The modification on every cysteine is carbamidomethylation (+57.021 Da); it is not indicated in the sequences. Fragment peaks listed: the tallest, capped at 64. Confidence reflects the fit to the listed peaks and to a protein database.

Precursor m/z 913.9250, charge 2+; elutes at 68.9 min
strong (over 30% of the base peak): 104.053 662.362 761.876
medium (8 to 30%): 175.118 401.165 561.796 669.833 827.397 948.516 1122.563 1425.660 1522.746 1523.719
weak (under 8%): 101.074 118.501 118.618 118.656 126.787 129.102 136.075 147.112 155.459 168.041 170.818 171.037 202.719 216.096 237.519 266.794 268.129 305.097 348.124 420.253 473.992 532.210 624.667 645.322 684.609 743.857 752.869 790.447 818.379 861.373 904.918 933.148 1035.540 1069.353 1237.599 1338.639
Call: [Acetyl]-MMPSTDSSSAKPYNLR - confident, 99%
Modifications: acetylation on the N-terminus; Theoretical neutral mass: 1825.8339 Da; Mass error: +0.9 ppm; Intensity explained: 74%
Labelled peaks: [(104.05, "Imm-M"), (136.08, "Imm-Y"), (175.12, "y1"), (305.10, "b2"), (401.17, "int. PSTD"), (561.80, "y10++"), (645.32, "y5-NH3"), (662.36, "y5"), (669.83, "y12++"), (752.87, "y14-H2O++"), (761.88, "y14++"), (790.45, "y6"), (818.38, "y15-H2O++"), (827.40, "y15++"), (904.92, "precursor-H2O++"), (948.52, "y8"), (1035.54, "y9"), (1122.56, "y10"), (1237.60, "y11"), (1338.64, "y12"), (1522.75, "y14")]

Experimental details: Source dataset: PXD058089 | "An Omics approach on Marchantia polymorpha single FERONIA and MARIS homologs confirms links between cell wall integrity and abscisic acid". The sample originates from Marchantia polymorpha. Sample conditions: run type: fraction series; material: thallus with rhizoids; pooled conditions: Tak-1, Tak-2, Mpfer-1, Mpmri-1; extract: strong cation exchange fractionation; fraction: SCX fraction 6. The digestion used trypsin. Fragmentation was carried out by HCD, with Q Exactive Plus as the instrument.